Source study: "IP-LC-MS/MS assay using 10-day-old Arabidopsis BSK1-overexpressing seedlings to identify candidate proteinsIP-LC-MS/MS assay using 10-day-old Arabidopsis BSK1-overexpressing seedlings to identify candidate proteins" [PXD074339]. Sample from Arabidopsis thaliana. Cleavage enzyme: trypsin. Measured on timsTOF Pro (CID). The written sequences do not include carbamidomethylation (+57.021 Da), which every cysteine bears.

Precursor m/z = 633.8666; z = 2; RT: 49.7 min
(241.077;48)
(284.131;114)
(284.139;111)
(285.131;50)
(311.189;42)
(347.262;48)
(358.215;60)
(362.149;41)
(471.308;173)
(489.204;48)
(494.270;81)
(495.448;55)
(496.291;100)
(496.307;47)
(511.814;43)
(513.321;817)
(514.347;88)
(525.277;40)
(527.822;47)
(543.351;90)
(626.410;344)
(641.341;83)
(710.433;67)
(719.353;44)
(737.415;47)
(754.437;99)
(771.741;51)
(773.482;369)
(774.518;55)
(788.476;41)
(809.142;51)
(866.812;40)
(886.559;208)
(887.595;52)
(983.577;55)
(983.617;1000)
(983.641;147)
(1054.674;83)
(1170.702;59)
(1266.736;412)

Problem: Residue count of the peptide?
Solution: Residue count: 12.

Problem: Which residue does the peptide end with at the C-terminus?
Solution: Arginine, i.e. R.

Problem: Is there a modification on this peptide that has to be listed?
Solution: No, none to report.

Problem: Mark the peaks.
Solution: 983.617 y_9+, 513.321 y_5+, 1266.736 p+, 773.482 y_7+, 626.410 y_6+, 886.559 y_8+, 284.131 b_3+, 496.291 y_5-NH3+, 754.437 b_7+, 641.341 b_6+, 1054.674 y_10+, 494.270 b_5+, 358.215 int PLF, 527.822 y_10++

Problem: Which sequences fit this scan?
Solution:
1. PDAPLFIPAAVR | 0.99

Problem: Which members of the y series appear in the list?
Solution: y5, y6, y7, y8, y9 and y10.